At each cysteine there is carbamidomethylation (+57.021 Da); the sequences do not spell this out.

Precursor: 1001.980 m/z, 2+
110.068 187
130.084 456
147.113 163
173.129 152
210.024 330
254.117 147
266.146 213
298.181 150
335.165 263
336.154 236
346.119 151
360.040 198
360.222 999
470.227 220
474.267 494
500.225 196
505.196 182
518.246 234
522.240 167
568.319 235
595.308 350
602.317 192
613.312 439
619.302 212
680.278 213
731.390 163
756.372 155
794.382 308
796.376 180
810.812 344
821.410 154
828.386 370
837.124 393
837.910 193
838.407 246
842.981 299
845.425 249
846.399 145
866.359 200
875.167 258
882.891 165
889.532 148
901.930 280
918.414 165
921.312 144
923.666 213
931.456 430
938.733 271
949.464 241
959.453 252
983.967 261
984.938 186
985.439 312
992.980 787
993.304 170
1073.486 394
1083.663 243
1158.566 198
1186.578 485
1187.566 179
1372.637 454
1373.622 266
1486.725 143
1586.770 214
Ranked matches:
* TVESTLGELNNDQGANNVK, probable, 90%
Modifications: none | Monoisotopic mass: 2001.9603 Da | Intensity explained: 41% | Cleavages seen: 12 of 18 | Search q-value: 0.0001 | Protein: Small ribosomal subunit protein eS1 (rps3AR, I3R3R3) | Location: 44-62 | Species: Haloferax mediterranei | Measured neutral mass: 2001.945 Da | Order not shown by the fragments: T1-V2, E3-S4, G7-E8, D12-Q13, G14-A15, N17-V18
What each peak is:
y3 360.222
precursor-H2O 2+ 992.980
y4 474.267
y11 1186.578
y1-NH3 130.084
y13 1372.637
b6-H2O 613.312
y10 1073.486
y8-NH3 828.386
y17 2+ 901.930
y9 959.453
y8 845.425
b5 518.246
y15 1586.770
b11 1158.566
b5-H2O 500.225
y6 602.317
y1 147.113
a2 173.129

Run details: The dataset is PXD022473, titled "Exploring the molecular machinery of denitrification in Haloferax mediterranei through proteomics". The sample was prepared from Haloferax mediterranei ATCC 33500. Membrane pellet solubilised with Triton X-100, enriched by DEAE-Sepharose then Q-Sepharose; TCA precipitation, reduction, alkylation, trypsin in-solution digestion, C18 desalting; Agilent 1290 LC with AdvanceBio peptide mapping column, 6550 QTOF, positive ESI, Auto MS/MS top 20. Recorded for this sample: strain: R-4 (ATCC 33500); material: membrane fraction (detergent micelles); genotype: wild type; treatment: anaerobic with 50 mM nitrate (denitrifying); time: 6 days anaerobic incubation; medium: 20% salt water with 0.5% yeast extract; extract: Triton X-100 solubilised membrane proteins; method: reversed-phase peptide LC, positive ESI QTOF, Auto MS/MS. The peptides result from digestion with trypsin. The method of fragmentation was CID.